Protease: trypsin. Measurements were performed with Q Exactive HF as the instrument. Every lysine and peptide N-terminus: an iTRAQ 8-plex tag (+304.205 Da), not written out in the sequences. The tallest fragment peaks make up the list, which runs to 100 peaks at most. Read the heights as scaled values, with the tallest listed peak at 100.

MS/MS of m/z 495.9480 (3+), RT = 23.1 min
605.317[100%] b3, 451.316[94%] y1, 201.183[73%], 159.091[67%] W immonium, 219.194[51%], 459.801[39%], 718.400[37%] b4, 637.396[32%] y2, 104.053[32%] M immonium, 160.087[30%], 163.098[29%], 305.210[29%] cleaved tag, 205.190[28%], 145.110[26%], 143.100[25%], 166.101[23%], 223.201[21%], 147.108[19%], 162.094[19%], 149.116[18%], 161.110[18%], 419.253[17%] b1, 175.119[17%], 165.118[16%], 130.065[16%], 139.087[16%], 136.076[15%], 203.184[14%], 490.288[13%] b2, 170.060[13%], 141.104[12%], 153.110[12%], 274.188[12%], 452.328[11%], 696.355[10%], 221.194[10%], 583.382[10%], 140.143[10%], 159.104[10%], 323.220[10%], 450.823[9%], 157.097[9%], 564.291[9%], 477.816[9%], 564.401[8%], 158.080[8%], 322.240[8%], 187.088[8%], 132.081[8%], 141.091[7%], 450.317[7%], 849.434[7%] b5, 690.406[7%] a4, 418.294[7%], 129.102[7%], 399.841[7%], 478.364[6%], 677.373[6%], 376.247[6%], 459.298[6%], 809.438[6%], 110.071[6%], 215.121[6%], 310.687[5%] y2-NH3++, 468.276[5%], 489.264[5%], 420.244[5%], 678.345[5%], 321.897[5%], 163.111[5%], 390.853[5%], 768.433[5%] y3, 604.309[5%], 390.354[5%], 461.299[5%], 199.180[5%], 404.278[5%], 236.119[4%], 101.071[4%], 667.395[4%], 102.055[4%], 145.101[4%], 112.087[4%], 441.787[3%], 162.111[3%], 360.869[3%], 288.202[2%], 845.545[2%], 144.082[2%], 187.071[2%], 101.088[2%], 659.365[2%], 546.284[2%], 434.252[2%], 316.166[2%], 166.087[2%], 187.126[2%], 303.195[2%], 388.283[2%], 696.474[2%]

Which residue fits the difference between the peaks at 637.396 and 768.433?
The interval measures 131.037 and matches methionine (M), residue mass 131.040.

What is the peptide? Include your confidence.
  NADLMWK, 0.99

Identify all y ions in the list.
y1, y2 and y3.

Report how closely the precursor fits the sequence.
The mass error is -3.3 ppm, as the calculated m/z is 495.9496.